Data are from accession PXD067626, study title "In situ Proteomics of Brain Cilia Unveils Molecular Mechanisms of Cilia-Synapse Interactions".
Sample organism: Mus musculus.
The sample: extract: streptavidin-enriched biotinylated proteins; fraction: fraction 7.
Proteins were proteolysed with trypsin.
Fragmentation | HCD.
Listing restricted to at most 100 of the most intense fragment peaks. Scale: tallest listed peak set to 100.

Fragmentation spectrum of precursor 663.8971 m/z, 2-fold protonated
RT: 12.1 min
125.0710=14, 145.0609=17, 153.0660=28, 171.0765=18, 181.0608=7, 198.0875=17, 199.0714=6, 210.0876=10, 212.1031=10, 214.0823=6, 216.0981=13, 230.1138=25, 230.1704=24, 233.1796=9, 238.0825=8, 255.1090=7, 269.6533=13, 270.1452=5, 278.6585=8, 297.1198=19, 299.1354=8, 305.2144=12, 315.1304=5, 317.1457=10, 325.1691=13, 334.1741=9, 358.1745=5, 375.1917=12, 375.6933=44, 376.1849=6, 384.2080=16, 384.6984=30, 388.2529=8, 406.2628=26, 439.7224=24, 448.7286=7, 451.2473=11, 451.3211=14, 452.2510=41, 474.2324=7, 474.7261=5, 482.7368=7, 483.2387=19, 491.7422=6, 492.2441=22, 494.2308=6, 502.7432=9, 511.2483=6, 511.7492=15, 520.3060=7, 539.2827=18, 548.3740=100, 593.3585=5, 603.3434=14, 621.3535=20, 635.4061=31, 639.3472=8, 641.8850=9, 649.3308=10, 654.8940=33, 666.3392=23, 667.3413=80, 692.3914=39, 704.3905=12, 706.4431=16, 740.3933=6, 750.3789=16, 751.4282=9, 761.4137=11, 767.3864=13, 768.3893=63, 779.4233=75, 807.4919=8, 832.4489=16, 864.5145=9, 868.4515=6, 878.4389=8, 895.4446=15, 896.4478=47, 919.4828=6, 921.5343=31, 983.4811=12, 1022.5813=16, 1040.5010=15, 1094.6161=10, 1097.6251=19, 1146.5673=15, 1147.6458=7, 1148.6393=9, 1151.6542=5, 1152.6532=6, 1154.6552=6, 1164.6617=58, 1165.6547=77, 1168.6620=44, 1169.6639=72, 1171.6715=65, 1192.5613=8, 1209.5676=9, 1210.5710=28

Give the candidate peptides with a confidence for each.
[+304.2071]-TGGTASPK[+304.2071]
How sure: near certain

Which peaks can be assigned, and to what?
198.0875: int. GGT-H2O, 212.1031: int. GTA-H2O, 216.0981: int. GGT, 230.1138: int. GTA, 305.2144: cleaved tag, 317.1457: int. GTAS, 406.2628: b1, 451.3211: y1, 520.3060: b3, 548.3740: y2, 593.3585: a4, 603.3434: b4-H2O, 621.3535: b4, 635.4061: y3, 654.8940: parent-H2O++, 692.3914: b5, 706.4431: y4, 751.4282: a6, 761.4137: b6-H2O, 779.4233: b6, 807.4919: y5, 864.5145: y6, 921.5343: y7

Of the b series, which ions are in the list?
b1, b3, b4, b5 and b6.

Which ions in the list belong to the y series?
y1, y2, y3, y4, y5, y6 and y7.

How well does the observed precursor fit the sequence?
The calculated value is m/z 663.8973, and the resulting error is -0.3 ppm.